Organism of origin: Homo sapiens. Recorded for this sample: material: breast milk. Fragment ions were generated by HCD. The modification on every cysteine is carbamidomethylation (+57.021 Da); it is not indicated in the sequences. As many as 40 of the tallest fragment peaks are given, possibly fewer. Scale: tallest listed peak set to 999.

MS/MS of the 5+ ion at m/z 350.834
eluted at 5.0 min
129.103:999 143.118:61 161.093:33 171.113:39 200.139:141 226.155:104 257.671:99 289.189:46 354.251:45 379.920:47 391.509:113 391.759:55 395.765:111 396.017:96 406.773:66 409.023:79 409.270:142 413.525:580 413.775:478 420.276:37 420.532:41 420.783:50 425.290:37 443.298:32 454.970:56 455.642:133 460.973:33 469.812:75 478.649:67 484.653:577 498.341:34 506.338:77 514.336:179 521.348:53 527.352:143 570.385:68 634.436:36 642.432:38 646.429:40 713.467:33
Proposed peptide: VAKSPKKAKVAKPKKAA
Posterior probability: 99%
PTMs: none
Monoisotopic mass: 1749.1353 Da
Bonds covered: 12 of 16
Organism: Homo sapiens
Measured neutral mass: 1749.134 Da
Residues whose order the peaks leave open: V1-A2, A8-K9, P13-K14
Identified fragments: 143.118 = a2, 161.093 = y2, 171.113 = b2, 257.671 = y5++, 289.189 = y3, 354.251 = int(PKK), 406.773 = y8++, 425.290 = int(PKKA), 455.642 = y13+++, 469.812 = b9++, 484.653 = y14+++, 506.338 = y10++, 514.336 = y5, 527.352 = y15+++, 570.385 = y11++, 634.436 = y12++, 642.432 = y6, 713.467 = y7